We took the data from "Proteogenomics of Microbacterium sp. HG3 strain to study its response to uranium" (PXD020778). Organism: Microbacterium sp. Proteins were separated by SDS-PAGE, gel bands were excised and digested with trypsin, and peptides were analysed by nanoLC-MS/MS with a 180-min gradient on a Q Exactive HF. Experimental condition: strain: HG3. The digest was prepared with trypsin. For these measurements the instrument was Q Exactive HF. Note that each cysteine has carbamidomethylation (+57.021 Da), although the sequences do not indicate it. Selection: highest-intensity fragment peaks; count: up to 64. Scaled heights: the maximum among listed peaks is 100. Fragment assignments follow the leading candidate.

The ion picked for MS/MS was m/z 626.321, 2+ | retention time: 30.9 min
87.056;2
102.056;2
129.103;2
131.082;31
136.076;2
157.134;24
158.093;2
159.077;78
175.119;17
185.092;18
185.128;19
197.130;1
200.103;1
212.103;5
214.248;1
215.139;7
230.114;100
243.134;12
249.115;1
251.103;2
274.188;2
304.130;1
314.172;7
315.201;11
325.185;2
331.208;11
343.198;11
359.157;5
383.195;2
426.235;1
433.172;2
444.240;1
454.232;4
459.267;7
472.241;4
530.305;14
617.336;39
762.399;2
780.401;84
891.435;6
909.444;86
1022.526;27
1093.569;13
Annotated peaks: y1 = 175.12 | y2 = 274.19 | y3 = 331.21 | y4 = 459.27 | y5 = 530.31 | y6 = 617.34 | y7 = 780.40 | y8 = 909.44 | y9 = 1022.53 | y10 = 1093.57 | b2 = 159.08 | b3 = 230.11 | b4 = 343.20 | b5 = 472.24 | y1-NH3 = 158.09 | y8-H2O = 891.44 | b3-H2O = 212.10 | b4-H2O = 325.19 | b5-H2O = 454.23 | a2 = 131.08 | a4 = 315.20 | int(AL-CO) = 157.13 | int(AL) = 185.13 | int(AQ) = 200.10 | int(LE-CO) = 215.14 | int(LE) = 243.13 | int(YS) = 251.10 | int(ALE) = 314.17 | E immonium = 102.06 | Y immonium = 136.08
Likeliest peptide: SAALEYSAQGVR
Confidence: near certain, 99%
PTMs: none
Theoretical neutral mass: 1250.6255 Da
Intensity explained: 94%
Backbone bonds with an ion: 10 of 11
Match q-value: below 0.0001
Measured neutral mass: 1250.627 Da
Residues the ladder does not order: S1-A2